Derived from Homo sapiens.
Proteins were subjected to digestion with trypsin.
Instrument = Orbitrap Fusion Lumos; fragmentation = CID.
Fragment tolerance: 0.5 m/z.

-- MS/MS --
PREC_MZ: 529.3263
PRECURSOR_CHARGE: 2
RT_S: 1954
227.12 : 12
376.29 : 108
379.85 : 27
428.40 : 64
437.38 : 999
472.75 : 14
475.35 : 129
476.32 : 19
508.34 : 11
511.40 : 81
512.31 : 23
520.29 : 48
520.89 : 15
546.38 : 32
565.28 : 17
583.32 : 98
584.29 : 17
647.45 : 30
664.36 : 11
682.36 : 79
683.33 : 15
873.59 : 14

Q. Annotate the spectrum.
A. 376.29 is y1, 475.35 is y2, 546.38 is y3, 647.45 is y4, 437.38 is y6^2, 512.31 is b5, 583.32 is b6, 682.36 is b7, 379.85 is y5-H2O^2, 428.40 is y6-H2O^2, 565.28 is b6-H2O, 664.36 is b7-H2O, 520.29 is precursor-H2O^2, 476.32 is y2 M+1, 584.29 is b6 M+1, 683.33 is b7 M+1

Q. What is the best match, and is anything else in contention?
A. IAPETAVK[+229.1629] (very strong)

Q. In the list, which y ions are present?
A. y1, y2, y3, y4 and y6.

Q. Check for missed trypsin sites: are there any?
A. There are none.